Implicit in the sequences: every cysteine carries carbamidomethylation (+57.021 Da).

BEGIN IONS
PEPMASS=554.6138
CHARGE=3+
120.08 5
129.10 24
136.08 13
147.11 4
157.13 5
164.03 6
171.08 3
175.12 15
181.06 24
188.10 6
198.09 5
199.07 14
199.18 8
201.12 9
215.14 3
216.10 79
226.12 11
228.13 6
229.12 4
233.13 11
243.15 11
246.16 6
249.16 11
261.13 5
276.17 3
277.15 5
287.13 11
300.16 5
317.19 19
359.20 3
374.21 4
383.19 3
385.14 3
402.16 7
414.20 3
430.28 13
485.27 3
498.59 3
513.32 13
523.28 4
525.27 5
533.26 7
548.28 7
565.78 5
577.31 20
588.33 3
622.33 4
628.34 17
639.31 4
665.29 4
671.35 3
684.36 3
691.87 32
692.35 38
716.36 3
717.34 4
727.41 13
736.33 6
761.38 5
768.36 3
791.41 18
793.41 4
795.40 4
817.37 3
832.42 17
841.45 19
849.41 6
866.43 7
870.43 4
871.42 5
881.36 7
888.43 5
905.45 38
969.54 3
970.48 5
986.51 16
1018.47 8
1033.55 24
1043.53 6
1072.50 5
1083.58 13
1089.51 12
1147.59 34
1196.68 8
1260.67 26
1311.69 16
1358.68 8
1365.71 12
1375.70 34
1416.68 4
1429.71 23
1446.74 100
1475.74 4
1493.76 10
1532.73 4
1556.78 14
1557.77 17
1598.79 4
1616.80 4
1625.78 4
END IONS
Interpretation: SQADINKNVDM(ox)IAAR
Estimated probability: 0.99
Could also be: none
PTMs: oxidation on M11
Formula: C67H116N22O25S
Theoretical neutral mass: 1660.8203 Da
Precursor mass error: -0.4 ppm
Bond coverage: 12 of 14
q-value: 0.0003
Precursor neutral mass: 1660.820 Da
Order not fixed by the main ion series: S1-Q2, V9-D10
Explained peaks: 175.12: y1+; 188.10: a2+; 198.09: b2-H2O+; 199.07: b2-NH3+; 201.12: DI-CO internal; 216.10: b2+; 228.13: IN internal; 229.12: DI internal; 233.13: M(ox)I-CO internal; 243.15: NK internal; 246.16: y2+; 261.13: M(ox)I internal; 287.13: b3+; 300.16: ADI internal; 317.19: y3+; 385.14: b4-NH3+; 402.16: b4+; 414.20: ADIN internal; 430.28: y4+; 513.32: y5-CH4SO+; 565.78: y10-NH3++; 577.31: y5+; 628.34: y6-CH4SO+; 727.41: y7-CH4SO+; 791.41: y7+; 841.45: y8-CH4SO+; 888.43: y8-NH3+; 905.45: y8+; 1033.55: y9+; 1083.58: y10-CH4SO+; 1147.59: y10+; 1260.67: y11+; 1311.69: y12-CH4SO+; 1358.68: y12-NH3+; 1375.70: y12+; 1416.68: b13+; 1429.71: y13-NH3+; 1446.74: y13+; 1556.78: y14-H2O+; 1557.77: y14-NH3+

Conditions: The sample comes from Arabidopsis thaliana. Experimental condition: strain: Col-0; material: root; treatment: biotin 150 µM, 1 h; extract: streptavidin pull-down of biotinylated proteins. Digested with trypsin. Run on Q Exactive HF. Multiply charged fragments may be listed at their singly charged m/z, since the data were charge-deconvoluted.